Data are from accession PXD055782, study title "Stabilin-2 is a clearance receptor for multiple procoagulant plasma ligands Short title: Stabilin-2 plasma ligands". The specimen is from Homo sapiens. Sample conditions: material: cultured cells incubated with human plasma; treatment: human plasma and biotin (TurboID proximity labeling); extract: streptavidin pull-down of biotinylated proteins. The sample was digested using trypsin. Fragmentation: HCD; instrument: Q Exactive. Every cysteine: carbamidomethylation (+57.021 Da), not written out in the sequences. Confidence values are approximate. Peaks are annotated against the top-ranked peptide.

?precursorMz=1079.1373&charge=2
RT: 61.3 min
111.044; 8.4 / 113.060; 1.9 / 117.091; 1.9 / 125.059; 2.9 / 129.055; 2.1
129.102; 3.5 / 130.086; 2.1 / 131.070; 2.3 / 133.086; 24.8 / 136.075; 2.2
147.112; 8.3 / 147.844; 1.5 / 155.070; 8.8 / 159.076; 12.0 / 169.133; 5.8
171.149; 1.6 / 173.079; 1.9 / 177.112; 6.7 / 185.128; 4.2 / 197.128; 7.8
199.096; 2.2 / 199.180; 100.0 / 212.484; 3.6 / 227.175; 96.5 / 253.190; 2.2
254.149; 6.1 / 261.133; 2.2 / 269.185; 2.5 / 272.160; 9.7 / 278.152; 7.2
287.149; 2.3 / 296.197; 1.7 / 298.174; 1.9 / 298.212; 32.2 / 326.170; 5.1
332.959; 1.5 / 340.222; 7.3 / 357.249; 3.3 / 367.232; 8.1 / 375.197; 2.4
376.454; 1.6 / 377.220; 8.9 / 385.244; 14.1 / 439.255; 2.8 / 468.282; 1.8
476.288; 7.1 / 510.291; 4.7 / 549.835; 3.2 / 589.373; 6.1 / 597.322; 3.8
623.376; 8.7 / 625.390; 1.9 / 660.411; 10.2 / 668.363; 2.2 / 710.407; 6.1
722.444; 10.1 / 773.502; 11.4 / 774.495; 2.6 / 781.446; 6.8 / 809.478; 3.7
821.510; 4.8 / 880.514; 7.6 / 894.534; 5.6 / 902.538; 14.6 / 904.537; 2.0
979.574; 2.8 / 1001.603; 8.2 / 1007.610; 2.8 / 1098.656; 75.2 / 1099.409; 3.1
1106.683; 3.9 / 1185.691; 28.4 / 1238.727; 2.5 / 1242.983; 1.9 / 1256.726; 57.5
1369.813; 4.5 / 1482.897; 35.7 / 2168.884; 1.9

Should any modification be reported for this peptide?
No, there is none to report.

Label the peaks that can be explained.
* 147.112 = y1
* 278.152 = y2
* 377.220 = y3
* 476.288 = y4
* 589.373 = y5
* 660.411 = y6
* 773.502 = y7
* 902.538 = y8
* 1001.603 = y9
* 1098.656 = y10
* 549.835 = y10^2
* 1185.691 = y11
* 1256.726 = y12
* 1369.813 = y13
* 1482.897 = y14
* 129.102 = y1-H2O
* 130.086 = y1-NH3
* 1238.727 = y12-H2O
* 254.149 = int. LAS-H2O
* 272.160 = int. LAS
* 298.212 = int. ILA
* 326.170 = int. PVE
* 385.244 = int. ILAS
* 439.255 = int. PVEL
* 510.291 = int. PVELA
* 623.376 = int. PVELAL

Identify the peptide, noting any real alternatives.
FQTAARILASPVELALVVMK, probability 90%